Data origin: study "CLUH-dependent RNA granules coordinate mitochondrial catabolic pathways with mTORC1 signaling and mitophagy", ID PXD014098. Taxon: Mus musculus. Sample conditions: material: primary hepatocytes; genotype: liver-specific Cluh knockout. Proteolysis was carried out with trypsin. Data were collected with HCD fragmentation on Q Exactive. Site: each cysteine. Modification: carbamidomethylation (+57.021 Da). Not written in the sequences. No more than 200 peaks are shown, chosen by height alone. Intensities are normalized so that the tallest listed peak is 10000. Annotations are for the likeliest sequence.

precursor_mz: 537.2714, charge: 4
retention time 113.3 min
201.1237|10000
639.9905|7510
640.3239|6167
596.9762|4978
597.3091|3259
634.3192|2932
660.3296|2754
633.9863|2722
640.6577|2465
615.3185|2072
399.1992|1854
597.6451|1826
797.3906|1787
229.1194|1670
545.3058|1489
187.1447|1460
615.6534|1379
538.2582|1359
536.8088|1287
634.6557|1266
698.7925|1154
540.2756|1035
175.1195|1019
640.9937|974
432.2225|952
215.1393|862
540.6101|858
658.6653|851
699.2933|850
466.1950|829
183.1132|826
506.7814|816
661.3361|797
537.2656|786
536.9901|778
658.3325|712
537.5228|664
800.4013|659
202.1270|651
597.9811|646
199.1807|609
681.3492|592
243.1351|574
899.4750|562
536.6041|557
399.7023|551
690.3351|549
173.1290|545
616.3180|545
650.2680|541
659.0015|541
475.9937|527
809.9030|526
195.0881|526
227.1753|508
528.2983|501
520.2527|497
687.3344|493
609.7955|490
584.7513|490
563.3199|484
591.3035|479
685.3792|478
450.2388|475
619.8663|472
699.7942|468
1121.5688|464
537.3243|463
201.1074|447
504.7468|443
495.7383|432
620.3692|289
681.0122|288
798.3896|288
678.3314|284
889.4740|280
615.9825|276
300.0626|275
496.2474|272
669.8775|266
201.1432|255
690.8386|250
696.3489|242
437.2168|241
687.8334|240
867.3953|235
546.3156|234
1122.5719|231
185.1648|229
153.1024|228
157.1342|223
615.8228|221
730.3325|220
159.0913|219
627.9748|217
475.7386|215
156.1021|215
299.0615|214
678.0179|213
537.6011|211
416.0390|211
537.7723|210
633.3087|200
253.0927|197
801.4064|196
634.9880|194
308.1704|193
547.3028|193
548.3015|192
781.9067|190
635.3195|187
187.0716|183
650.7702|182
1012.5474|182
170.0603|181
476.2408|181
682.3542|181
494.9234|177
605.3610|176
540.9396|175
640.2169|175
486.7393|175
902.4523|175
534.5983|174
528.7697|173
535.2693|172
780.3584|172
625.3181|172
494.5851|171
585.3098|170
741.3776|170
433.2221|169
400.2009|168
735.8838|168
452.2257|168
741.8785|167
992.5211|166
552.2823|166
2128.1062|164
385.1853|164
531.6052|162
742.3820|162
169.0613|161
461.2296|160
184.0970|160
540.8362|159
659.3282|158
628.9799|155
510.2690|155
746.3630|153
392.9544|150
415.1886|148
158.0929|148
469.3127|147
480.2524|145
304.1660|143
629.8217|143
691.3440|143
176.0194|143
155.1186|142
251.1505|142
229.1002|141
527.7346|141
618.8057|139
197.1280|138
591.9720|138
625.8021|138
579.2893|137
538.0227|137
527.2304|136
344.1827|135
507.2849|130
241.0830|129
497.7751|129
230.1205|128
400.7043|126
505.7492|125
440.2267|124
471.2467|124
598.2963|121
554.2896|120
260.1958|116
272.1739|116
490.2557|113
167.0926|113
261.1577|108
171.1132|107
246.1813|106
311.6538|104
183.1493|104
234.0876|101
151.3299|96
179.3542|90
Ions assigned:
ion	m/z
y1-NH3	158.09
internal EG-H2O	169.06
internal GL	171.11
y1	175.12
internal EG	187.07
a2	201.12
a2 isotope	202.13
internal LE-CO	215.14
b2	229.12
b2 isotope	230.12
internal LE	243.14
internal LH	251.15
internal HD	253.09
y2	304.17
internal GLH	308.17
y6++	399.20
y6++ isotope	399.70
y6++ 2nd isotope	400.20
y6++ 3rd isotope	400.70
b4	415.19
y3	432.22
y3 isotope	433.22
internal EGLH	437.22
y8-H2O++	490.26
y12+++	494.59
y12+++ isotope	494.92
b13+++	496.25
b14+++	534.60
y13+++	540.28
y13+++ isotope	540.61
y13+++ 2nd isotope	540.94
y4	545.31
y9-H2O++	554.29
y15+++	596.98
y15+++ isotope	597.31
y15+++ 2nd isotope	597.65
y15+++ 3rd isotope	597.98
b11-H2O++	609.80
b11++	618.81
y16+++	639.99
y16+++ isotope	640.32
y16+++ 2nd isotope	640.66
y16+++ 3rd isotope	640.99
y5	660.33
y5 isotope	661.34
y12++	741.38
y12++ isotope	741.88
y12++ 2nd isotope	742.38
y6-NH3	780.36
y6	797.39
y6 isotope	798.39
y13++	809.90
Possible peptides:
* DLEGLHRAEQSLHDLQER (confidence 0.99)
Monoisotopic mass: 2145.0563 Da
Precursor error: +0.1 ppm
Bond coverage: 12 of 17
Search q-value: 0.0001
Species: Mus musculus
Measured neutral mass: 2145.056 Da